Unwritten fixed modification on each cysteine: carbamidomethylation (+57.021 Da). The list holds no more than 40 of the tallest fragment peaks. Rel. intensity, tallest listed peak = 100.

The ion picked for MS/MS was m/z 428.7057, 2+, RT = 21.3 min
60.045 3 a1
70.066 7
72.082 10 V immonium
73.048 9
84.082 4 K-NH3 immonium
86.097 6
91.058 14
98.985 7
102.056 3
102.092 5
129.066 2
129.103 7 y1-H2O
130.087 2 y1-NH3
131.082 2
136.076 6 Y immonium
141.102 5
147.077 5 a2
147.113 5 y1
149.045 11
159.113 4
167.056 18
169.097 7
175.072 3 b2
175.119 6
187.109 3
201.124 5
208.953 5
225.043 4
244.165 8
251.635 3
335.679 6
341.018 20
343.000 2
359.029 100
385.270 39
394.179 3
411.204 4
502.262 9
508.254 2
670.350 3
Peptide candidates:
  SSDYGTVK - 90%
Modifications: none | Backbone bonds with an ion: 2 of 7 | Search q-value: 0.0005 | Species: Ectocarpus siliculosus | Observed mass: 855.397 Da | Residues the ladder does not order: D3-V7

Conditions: The sample was sourced from Ectocarpus siliculosus. Sample details: strain: Ec32; material: histones from isolated nuclei; extract: acid-extracted histones, SDS-PAGE gel band, protease digest. enzyme=trypsin. Fragmentation: HCD; instrument: Q Exactive HF-X.